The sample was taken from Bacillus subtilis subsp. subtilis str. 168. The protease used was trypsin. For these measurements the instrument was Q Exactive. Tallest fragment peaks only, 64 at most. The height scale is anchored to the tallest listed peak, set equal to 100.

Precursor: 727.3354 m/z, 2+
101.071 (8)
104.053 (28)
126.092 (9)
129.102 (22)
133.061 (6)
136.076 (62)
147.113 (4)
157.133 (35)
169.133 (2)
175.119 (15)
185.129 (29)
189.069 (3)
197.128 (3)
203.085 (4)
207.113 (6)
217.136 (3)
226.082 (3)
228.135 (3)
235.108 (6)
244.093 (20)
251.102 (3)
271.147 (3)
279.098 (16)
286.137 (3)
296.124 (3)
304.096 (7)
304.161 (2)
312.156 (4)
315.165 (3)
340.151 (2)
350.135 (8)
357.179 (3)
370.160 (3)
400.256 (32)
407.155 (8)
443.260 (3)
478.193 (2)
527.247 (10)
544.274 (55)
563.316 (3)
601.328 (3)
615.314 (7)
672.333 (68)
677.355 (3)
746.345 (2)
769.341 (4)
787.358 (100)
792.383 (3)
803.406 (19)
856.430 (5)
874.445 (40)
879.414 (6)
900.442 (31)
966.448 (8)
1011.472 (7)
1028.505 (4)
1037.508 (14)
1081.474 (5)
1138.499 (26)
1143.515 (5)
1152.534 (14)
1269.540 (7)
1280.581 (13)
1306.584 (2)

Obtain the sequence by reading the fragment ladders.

Charge 2+ and m/z 727.3354 put the neutral mass of the precursor at 1452.656 Da.

The y ladder begins at 19.018 (water plus a proton) and is read from the C-terminus:
y1 147.113: +128.095 = K
y? 400.256: +253.143 = a mass that would fit P + R
y? 563.316: +163.060 = Y
y? 677.355: +114.039 = N
y? 792.383: +115.028 = D
y? 879.414: +87.031 = S
y? 966.448: +87.034 = S
y? 1081.474: +115.026 = D
y? 1138.499: +57.025 = G
y? 1269.540: +131.041 = M
How far from the last y ion to MH+? 184.12 = a mass that would fit A + L/I

Sequence with mass gaps: [gap 184.12]MGDSSDNY[gap 253.143]K.

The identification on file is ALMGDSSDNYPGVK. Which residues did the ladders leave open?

Gap 184.12 -> AL (184.121)
Gap 253.143 -> PGV (253.143)
Total: 1452.655 Da calculated, 1452.656 Da from the precursor.

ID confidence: 99%
Marked peaks: y1 = 147.113, y4 = 400.256, y5 = 563.316, y6 = 677.355, y7 = 792.383, y8 = 879.414, y9 = 966.448, y10 = 1081.474, y11 = 1138.499, y12 = 1269.540, b2 = 185.129, y1-H2O = 129.102, a2 = 157.133, MGD internal = 304.096, immonium M = 104.053, immonium Y = 136.076